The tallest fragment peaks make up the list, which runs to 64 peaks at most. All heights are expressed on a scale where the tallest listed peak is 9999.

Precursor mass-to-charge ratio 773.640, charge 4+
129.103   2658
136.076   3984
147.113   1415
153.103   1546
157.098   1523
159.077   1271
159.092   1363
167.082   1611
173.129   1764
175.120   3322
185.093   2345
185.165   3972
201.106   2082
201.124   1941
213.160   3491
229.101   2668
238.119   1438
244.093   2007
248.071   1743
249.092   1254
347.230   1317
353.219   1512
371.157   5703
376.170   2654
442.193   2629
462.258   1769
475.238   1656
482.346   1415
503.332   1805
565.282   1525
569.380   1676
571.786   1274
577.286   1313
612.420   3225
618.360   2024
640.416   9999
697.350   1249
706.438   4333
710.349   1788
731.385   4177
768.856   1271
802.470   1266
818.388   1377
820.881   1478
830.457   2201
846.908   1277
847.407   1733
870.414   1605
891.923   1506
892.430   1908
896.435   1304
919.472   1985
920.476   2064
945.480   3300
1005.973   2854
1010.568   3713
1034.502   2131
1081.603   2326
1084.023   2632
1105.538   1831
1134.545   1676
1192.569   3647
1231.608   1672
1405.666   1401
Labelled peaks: {"y1 +K": 147.113, "y3 +SL": 347.230, "y4 +N[+0.9840]": 462.258, "y5 +D": 577.286, "y9": 1134.545, "y12 +GVN[+0.9840]": 1405.666, "y13^2+ +M": 768.856, "y14^2+ +V": 818.388, "y15^2+ +F": 891.923, "y17^2+ +PM": 1005.973, "b4": 482.346, "b5 +S": 569.380, "b6 +A": 640.416, "b10": 1010.568, "b11 +A": 1081.603, "y1-H2O": 129.103, "a6": 612.420, "PSAD internal": 371.157, "PMF internal": 376.170, "PSADA internal": 442.193, "PMFV internal": 475.238, "imm(Y)": 136.076, "y15^2+ isotope": 892.430}
Sequence: RVIISAPSADAPMFVMGVN[+0.9840]HEKYDN[+0.9840]SLK - 0.95
Molecular formula: C136H215N35O43S2; Calculated mass: 3090.5154 Da; Matched intensity: 41%; Protein's organism: Homo sapiens; Measured neutral mass: 3090.531 Da; Order not fixed by the main ion series: R1-I4, P7-D10, P12-M13, G17-N19, H20-Y23, S26-L27

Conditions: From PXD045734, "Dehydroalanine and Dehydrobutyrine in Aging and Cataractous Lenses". Organism of origin: Homo sapiens. Experimental condition: material: lens fiber cells; extract: urea-soluble fraction. The enzyme used for digestion was trypsin. Precursors were fragmented using HCD; instrument: Q Exactive.